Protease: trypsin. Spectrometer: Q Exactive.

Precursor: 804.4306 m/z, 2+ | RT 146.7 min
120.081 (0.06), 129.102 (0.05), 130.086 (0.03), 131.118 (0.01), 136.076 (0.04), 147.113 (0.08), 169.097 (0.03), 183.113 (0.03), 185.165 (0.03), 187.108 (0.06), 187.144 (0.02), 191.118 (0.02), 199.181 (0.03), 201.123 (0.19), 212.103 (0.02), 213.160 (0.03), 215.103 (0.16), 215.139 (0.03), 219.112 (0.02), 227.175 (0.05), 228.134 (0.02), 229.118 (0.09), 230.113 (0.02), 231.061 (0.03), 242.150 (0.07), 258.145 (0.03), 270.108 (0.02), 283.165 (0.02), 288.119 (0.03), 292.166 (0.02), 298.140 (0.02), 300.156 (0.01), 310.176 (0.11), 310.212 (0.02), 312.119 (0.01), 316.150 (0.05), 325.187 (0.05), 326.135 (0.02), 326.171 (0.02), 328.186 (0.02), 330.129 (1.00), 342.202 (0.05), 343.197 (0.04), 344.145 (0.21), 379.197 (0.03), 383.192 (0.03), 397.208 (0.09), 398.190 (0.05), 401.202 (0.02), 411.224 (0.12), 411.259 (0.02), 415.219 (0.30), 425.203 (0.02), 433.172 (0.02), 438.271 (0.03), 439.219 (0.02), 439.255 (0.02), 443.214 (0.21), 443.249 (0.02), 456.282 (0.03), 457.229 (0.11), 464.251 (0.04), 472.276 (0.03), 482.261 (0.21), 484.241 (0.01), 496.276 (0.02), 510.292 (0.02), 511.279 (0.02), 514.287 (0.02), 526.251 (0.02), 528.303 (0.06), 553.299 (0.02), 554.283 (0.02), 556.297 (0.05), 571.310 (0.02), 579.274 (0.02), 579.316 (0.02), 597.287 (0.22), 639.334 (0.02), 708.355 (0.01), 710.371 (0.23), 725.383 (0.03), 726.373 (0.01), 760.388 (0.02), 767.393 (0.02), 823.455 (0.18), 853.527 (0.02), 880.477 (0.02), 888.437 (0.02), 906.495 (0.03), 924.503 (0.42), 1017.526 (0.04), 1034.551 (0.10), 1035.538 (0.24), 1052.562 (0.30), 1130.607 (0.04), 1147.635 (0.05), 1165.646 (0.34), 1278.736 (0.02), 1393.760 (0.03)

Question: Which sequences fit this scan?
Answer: VDDILQTLIDATYK
Conf.: high

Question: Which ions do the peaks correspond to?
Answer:
| m/z | ion |
|---|---|
| 129.10 | y1-H2O |
| 130.09 | y1-NH3 |
| 136.08 | immonium Y |
| 147.11 | y1 |
| 187.11 | a2 |
| 187.14 | internal TL-CO |
| 199.18 | internal IL-CO |
| 201.12 | internal DI-CO |
| 212.10 | internal QT-H2O |
| 215.10 | b2 |
| 215.14 | internal TL |
| 227.18 | internal IL |
| 229.12 | internal DI |
| 230.11 | internal QT |
| 231.06 | internal DD |
| 242.15 | internal LQ |
| 270.11 | internal DAT-H2O |
| 288.12 | internal DAT |
| 292.17 | y2-H2O |
| 300.16 | internal IDA |
| 310.18 | y2 |
| 312.12 | b3-H2O |
| 325.19 | internal LQT-H2O |
| 330.13 | b3 |
| 342.20 | internal DIL |
| 343.20 | internal LQT |
| 344.15 | internal DDI |
| 401.20 | internal IDAT |
| 411.22 | y3 |
| 415.22 | a4 |
| 425.20 | b4-H2O |
| 443.21 | b4 |
| 443.25 | internal TLID |
| 456.28 | internal ILQT |
| 457.23 | internal DDIL |
| 464.25 | y4-H2O |
| 482.26 | y4 |
| 528.30 | a5 |
| 556.30 | b5 |
| 579.27 | y5-H2O |
| 597.29 | y5 |
| 710.37 | y6 |
| 767.39 | b7-H2O |
| 823.46 | y7 |
| 880.48 | b8-H2O |
| 906.50 | y8-H2O |
| 924.50 | y8 |
| 1034.55 | y9-H2O |
| 1035.54 | y9-NH3 |
| 1052.56 | y9 |
| 1147.64 | y10-H2O |
| 1165.65 | y10 |
| 1278.74 | y11 |
| 1393.76 | y12 |

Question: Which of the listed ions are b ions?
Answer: b2, b3, b4 and b5.